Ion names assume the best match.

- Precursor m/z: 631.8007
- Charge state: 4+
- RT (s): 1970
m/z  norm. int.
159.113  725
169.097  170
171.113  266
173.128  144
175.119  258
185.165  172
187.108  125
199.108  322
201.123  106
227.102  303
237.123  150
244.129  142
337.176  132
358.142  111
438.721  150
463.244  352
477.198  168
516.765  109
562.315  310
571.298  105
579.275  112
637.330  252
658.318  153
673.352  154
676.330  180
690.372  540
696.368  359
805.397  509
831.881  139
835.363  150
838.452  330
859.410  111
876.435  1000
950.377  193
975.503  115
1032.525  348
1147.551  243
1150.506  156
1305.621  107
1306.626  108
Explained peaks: a(2) at 159.113, b(2)-H2O at 169.097, VA internal at 171.113, y(1) at 175.119, b(2) at 187.108, PT internal at 199.108, PE internal at 227.102, DK internal at 244.129, y(5)-NH3++ at 337.176, PEM internal at 358.142, y(7)++ at 438.721, y(3) at 463.244, PTYD internal at 477.198, y(9)++ at 516.765, y(4) at 562.315, PTYDKA internal at 676.330, y(5) at 690.372, y(6) at 805.397, y(15)++ at 831.881, y(7)-NH3 at 859.410, y(7) at 876.435, y(8) at 975.503, y(9) at 1032.525, y(10) at 1147.551, y(12) at 1305.621, y(12) M+1 at 1306.626
Matches: {"SVPTYDKAPEMSADGVADQVC(+57.02)KR": 0.99}
PTMs: carbamidomethylation on C21
Mass error: +0.1 ppm
Bonds covered: 12 of 22
Protein match: 2,3-bisphosphoglycerate-independent phosphoglycerate mutase (MMYC01_206046, A0A175VZ47)
Protein positions: 368-390
Organism: Madurella mycetomatis
Order not shown by the fragments: S1-V2, P3-A8, P9-M11, S12-A13, C21-K22

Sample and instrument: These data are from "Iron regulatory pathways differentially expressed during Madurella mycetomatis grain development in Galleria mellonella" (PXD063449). The sample material stems from Madurella mycetomatis. Sample conditions: strain: MM55; material: mycelia; treatment: iron limitation; time: 7 days; medium: iron-deplete yeast nitrogen base with glucose and glutamine, pH 6.5; extract: SDS lysate, FASP tryptic digest. The digestion used trypsin. Mass spectrometer Q Exactive, fragmentation HCD.